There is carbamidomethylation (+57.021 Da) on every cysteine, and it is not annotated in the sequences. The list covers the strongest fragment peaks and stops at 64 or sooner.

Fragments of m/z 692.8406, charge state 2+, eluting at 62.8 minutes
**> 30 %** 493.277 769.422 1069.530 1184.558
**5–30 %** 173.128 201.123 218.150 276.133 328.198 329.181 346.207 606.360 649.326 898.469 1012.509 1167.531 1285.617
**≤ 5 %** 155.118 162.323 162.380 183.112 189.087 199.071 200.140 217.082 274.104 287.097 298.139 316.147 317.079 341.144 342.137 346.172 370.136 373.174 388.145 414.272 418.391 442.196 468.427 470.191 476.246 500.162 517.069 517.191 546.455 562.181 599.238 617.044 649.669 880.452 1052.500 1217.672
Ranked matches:
- VTDGNEYLFQAK: confident, 99%
PTMs: none
Calculated mass: 1383.6670 Da
Mass error: -0.3 ppm
Bond coverage: 9 of 11
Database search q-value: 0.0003
Observed mass: 1383.667 Da
Residues the ladder does not order: V1-T2, A11-K12
Peaks accounted for: a2 (173.128), b2-H2O (183.112), TD-CO internal (189.087), TD-H2O internal (199.071), y2-H2O (200.140), b2 (201.123), TD internal (217.082), y2 (218.150), TDG internal (274.104), FQ internal (276.133), DGN internal (287.097), b3-H2O (298.139), b3 (316.147), y3-H2O (328.198), y3-NH3 (329.181), y3 (346.207), b4 (373.174), TDGN internal (388.145), b5-NH3 (470.191), y4-NH3 (476.246), y4 (493.277), y5 (606.360), y6 (769.422), y7-H2O (880.452), y7 (898.469), y8 (1012.509), y9-NH3 (1052.500), y9 (1069.530), b10 (1167.531), y10 (1184.558)

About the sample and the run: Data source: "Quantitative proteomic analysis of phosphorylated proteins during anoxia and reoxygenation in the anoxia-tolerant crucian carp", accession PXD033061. The sample was sourced from Carassius carassius. Conditions of this sample: material: brain; extract: phosphopeptides (TiO2 enrichment). The peptides result from digestion with trypsin. The spectra were recorded on Q Exactive.